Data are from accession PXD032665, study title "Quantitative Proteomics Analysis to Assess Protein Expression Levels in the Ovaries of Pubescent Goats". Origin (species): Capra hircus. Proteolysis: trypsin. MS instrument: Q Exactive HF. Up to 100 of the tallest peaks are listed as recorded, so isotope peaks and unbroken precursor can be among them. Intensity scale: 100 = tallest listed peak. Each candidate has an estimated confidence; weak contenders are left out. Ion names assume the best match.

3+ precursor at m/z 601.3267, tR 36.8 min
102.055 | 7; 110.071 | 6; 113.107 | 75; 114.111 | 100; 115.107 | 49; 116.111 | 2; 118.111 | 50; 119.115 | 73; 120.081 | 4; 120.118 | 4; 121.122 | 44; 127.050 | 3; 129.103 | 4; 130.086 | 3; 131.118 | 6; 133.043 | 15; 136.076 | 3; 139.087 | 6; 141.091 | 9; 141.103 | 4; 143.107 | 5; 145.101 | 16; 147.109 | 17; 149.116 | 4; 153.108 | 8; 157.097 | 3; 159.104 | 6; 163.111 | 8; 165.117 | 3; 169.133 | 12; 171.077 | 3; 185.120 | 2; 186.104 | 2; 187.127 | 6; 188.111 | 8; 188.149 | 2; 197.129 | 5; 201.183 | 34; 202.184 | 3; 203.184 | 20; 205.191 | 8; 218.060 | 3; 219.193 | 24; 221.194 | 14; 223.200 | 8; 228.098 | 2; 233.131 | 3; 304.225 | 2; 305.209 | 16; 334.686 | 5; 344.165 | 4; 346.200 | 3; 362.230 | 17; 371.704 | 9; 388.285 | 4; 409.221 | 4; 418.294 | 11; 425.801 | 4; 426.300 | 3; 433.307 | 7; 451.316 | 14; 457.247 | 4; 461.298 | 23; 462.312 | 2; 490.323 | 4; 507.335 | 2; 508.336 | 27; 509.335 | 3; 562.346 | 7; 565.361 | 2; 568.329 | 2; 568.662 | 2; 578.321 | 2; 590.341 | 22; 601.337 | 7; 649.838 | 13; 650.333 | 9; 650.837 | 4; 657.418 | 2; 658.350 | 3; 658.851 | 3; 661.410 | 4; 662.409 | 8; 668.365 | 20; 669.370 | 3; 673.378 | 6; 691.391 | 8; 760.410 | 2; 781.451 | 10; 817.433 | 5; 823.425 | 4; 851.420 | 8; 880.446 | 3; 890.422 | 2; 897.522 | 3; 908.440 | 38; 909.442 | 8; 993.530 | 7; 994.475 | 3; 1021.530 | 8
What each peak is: 451.316 y1 +K(itraq8), 508.336 y2 +G, 668.365 y3 +C(cam), 334.686 y3++, 781.451 y4 +L, 362.230 b1 +(itraq8)-G, 461.298 b2 +V, 590.341 b3 +E, 691.391 b4 +T, 851.420 b5 +C(cam), 908.440 b6 +G, 1021.530 b7 +I, 490.323 y2-H2O, 673.378 b4-H2O, 890.422 b6-H2O, 433.307 a2, 562.346 a3, 823.425 a5, 880.446 a6, 993.530 a7, 102.055 imm. E, 133.043 imm. C(cam), 305.209 whole tag, 113.107 reporter, 114.111 reporter, 115.107 reporter, 116.111 reporter, 118.111 reporter, 119.115 reporter, 120.118 reporter, 121.122 reporter, 669.370 y3 isotope, 909.442 b6 isotope
Interpretation: (itraq8)-GVETC(cam)GILC(cam)GK(itraq8)
Certainty: 99%
Mods: an iTRAQ 8-plex tag on the N-terminus, carbamidomethylation on C5, carbamidomethylation on C9 and an iTRAQ 8-plex tag on K11
Chemical formula: C62[13C]14H132N20[15N]2O23S2
Error: -5.8 ppm
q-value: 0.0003
Neutral mass: 1800.958 Da